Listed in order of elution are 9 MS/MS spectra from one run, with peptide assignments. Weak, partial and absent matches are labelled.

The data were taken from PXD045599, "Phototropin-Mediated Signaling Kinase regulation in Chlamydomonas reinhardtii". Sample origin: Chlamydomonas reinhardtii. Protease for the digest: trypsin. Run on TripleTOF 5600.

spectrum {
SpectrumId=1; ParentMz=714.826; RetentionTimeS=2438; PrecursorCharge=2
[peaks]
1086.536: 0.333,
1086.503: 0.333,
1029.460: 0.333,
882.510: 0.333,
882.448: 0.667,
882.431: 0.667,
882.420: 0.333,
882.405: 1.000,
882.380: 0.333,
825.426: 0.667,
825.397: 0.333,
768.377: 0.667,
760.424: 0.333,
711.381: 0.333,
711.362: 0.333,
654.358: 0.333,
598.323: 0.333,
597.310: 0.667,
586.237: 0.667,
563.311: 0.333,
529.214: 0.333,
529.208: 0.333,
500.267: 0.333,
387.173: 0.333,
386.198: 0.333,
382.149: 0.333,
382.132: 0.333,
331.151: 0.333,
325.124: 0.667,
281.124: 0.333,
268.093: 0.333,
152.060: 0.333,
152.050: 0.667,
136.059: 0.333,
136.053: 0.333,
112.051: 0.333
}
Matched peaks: 325.124: b6-H2O; 586.237: b9-H2O; 597.310: y7; 768.377: y10; 382.149: b7-H2O; 500.267: y6; 529.214: b8-H2O; 711.362: y9; 825.397: y11; 882.420: y12; 1086.503: y14
Peptide call: GGGGGGGFGGGGGPGGPGGR
Assignment confidence: fairly high
Also possible: none
Modifications: none
Explained intensity: 33%
Source protein: Uncharacterized protein (CHLRE_09g408200v5, A8J4I2)
Taxon: Chlamydomonas reinhardtii

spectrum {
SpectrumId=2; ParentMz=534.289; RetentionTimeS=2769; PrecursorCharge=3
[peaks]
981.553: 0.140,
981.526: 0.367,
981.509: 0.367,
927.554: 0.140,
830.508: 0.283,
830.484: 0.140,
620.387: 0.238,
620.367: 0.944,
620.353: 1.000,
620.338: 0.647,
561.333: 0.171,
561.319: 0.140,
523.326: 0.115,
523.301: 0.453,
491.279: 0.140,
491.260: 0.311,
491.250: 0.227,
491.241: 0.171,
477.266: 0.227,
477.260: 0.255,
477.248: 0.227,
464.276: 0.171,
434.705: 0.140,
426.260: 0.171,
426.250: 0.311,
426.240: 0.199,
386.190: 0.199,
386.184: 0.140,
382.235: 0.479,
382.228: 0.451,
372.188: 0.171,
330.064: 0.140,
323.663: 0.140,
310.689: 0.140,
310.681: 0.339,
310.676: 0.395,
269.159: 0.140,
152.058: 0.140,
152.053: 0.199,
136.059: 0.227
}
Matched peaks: 620.353: y6; 523.301: y5; 382.228: b3-H3PO4; 981.509: b8; 310.681: y6++; 426.250: y4; 491.250: b8++; 464.276: y9++; 561.333: y11++; 386.184: b6++; 434.705: b7++; 830.484: y8; 927.554: y9
Peptide call: RRS[+79.9663]PPPPLPPPPGR
Assignment confidence: high
Also possible: none
Modifications: phosphorylation on S3
Explained intensity: 37%
Source protein: RRM domain-containing protein (CHLRE_03g164950v5, A0A2K3DWM9)
Taxon: Chlamydomonas reinhardtii

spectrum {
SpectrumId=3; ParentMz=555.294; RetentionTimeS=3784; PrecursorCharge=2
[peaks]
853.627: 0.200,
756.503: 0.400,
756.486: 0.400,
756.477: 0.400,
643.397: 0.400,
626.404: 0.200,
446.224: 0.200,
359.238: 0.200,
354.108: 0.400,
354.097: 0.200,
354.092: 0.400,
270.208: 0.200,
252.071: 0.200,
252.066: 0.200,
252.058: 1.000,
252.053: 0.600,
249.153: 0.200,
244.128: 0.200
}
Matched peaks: 354.108: b3; 643.397: y6; 756.477: y7
Peptide call: S[+79.9663]SVINALLGR
Assignment confidence: low
Also possible: SS[+79.9663]VINALLGR - very low
The doubt is over which residue is modified.

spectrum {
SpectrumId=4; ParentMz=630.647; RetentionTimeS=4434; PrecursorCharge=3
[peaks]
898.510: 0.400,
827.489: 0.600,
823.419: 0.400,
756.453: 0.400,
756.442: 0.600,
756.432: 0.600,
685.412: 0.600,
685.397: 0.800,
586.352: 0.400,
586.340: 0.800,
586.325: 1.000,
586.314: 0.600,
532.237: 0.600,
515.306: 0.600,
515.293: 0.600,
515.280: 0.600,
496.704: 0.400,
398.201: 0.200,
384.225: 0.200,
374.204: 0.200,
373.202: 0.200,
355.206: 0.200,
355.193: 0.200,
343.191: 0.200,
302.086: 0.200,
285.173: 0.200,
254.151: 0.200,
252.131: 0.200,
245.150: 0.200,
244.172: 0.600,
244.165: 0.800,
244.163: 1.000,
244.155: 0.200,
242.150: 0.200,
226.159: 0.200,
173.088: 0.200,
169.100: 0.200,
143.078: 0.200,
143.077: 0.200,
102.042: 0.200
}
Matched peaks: 244.165: y2; 685.397: y7; 515.280: y5; 586.314: y6; 756.432: y8; 898.510: y10; 242.150: internal AAV; 254.151: internal PGV; 343.191: y7++; 355.193: y3-H2O; 373.202: y3; 398.201: internal PGVSG
Peptide call: GGT[+79.9663]PGVSGVEAAAAVAAAEPK
Assignment confidence: medium
Also possible: GGTPGVS[+79.9663]GVEAAAAVAAAEPK - very low
The doubt is over which residue is modified.
Source protein: Uncharacterized protein (CHLRE_16g675400v5, A0A2K3CVF7)
Taxon: Chlamydomonas reinhardtii

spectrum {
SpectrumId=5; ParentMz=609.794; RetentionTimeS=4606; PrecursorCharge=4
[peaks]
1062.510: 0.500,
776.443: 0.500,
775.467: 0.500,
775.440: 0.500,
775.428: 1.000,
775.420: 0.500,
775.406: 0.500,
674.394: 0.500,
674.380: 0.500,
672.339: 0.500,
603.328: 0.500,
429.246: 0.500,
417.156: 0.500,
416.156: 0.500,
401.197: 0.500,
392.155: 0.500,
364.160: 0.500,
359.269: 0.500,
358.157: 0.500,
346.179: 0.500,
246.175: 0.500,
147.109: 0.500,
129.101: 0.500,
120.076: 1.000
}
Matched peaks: 129.101: y1-H2O; 359.269: y3; 603.328: y5; 674.380: y6; 775.420: y7; 1062.510: y19-NH3++
Peptide call: KS[+79.9663]FEELDKDGDGFITAEDLVK
Assignment confidence: low
Also possible: none

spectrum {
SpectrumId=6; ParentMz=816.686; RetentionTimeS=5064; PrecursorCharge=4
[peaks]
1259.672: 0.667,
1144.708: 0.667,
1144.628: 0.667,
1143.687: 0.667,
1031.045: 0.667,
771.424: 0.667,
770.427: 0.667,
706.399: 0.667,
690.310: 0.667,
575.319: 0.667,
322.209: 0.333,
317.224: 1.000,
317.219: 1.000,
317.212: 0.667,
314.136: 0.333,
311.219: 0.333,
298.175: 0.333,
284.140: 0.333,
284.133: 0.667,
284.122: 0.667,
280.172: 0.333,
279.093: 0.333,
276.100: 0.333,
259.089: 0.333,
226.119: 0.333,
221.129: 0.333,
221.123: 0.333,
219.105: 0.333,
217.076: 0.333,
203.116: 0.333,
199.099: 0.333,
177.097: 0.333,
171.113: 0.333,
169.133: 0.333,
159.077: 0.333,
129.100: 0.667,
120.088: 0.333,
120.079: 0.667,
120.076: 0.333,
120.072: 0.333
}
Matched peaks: 317.219: y3; 120.079: b2-H2O++; 770.427: b7; 771.424: b7 isotope; 1031.045: y19++
Peptide call: KQGM[+15.9949]LPVTFANPADYDKIDPTDTISIVGLK
Assignment confidence: low
Also possible: none

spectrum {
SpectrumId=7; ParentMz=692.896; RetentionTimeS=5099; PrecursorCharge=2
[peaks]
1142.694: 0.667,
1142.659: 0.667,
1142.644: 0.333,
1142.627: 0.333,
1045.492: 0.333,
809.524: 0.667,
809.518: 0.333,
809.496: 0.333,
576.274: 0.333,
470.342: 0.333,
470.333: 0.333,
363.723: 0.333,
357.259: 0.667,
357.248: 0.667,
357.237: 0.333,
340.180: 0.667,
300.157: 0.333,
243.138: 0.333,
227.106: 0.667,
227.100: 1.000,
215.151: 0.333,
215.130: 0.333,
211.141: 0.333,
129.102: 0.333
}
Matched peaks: 357.248: y3; 129.102: y1-H2O; 243.138: b2; 300.157: b3; 470.333: y4; 576.274: b5; 809.518: y7; 1142.644: y10
Peptide call: IEGEFPELLPIK
Assignment confidence: fairly high
Also possible: none
Modifications: none
Explained intensity: 27%
Source protein: NAD-dependent epimerase/dehydratase (EZY22, A2PZD2)
Taxon: Chlamydomonas reinhardtii

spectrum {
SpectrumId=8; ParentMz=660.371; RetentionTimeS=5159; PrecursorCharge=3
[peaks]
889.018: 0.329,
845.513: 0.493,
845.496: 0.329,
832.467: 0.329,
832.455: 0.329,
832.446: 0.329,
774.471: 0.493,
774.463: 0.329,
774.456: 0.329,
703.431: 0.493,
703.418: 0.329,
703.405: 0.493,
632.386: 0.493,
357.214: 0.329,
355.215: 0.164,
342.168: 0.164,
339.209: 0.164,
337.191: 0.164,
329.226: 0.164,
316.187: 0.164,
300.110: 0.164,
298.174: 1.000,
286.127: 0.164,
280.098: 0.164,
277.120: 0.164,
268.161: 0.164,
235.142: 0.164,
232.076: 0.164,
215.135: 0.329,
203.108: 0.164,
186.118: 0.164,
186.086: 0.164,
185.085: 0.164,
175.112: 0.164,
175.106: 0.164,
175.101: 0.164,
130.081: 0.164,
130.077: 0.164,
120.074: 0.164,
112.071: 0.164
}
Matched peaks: 298.174: b3-H2O; 703.405: y8; 357.214: internal LTAA; 774.456: y9; 832.455: y18++; 845.496: y10; 175.106: a2; 316.187: b3
Peptide call: TTLTAAITM[+15.9949]TLAAAGGSVGKK
Assignment confidence: low
Also possible: none

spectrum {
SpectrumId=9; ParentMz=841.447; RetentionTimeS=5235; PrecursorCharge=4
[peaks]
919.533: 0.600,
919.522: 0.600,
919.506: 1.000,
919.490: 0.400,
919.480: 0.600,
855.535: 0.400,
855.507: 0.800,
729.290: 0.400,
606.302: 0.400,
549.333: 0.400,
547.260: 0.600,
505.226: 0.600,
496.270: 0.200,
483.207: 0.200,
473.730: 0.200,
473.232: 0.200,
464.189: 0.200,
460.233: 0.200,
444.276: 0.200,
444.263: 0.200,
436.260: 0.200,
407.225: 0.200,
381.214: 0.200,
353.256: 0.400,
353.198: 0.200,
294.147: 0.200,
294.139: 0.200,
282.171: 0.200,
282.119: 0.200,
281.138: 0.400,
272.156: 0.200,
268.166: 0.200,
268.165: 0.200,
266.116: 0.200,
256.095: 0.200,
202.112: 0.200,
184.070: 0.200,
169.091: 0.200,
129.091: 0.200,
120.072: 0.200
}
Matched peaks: 505.226: b9-H2O++; 606.302: b11++; 729.290: b6; 919.490: y8; 294.147: y2; 407.225: y3; 444.276: y4-CH4SO; 464.189: b4-NH3
Peptide call: QHSQTM[+15.9949]INALAPALPGLIGGSADLAPSNLTLM[+15.9949]K
Assignment confidence: low
Also possible: none